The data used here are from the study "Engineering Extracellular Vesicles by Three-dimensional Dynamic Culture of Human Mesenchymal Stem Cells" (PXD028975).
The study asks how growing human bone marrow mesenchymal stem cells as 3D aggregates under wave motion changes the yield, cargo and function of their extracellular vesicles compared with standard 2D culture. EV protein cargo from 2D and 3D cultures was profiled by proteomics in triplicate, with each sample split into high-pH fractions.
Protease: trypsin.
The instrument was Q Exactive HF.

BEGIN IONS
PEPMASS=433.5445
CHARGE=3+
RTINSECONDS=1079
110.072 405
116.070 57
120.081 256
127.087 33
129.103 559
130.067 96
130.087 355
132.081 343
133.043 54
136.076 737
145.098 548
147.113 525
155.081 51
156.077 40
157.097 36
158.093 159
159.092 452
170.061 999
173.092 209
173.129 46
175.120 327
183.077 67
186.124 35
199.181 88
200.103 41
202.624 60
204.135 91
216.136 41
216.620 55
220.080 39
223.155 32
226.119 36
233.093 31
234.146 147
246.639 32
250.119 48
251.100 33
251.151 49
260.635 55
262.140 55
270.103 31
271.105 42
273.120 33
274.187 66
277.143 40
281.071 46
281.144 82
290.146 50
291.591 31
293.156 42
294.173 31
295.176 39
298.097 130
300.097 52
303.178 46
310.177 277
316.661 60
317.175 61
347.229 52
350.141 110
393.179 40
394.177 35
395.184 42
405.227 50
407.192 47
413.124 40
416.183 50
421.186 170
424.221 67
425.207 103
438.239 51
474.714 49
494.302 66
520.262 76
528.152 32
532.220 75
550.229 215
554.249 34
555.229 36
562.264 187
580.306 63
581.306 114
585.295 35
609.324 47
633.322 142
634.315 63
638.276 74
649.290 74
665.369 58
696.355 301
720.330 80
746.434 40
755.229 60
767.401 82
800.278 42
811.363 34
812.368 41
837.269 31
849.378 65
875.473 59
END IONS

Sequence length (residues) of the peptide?
Number of residues: 11.

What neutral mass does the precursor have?
Multiplying (m/z − 1.00728) by 3 gives a neutral mass of 1297.612 Da.

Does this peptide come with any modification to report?
Nope.

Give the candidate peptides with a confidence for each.
* QALHEAVEMDR (prob. 0.99)

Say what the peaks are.
110.072	imm. H
175.120	y1
550.229	y4
562.264	b5-NH3
421.186	y3
158.093	y1-NH3
281.144	b5-H2O^2+
720.330	y6
532.220	y4-H2O
183.077	b2-NH3
849.378	y7
316.661	b6-H2O^2+
216.620	b4-H2O^2+
290.146	y2
416.183	y7-H2O^2+
200.103	b2
295.176	b3-H2O
273.120	y2-NH3

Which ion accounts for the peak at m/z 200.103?
The ion b2 accounts for m/z 200.103: the first 2 residues (QA), charge 1+.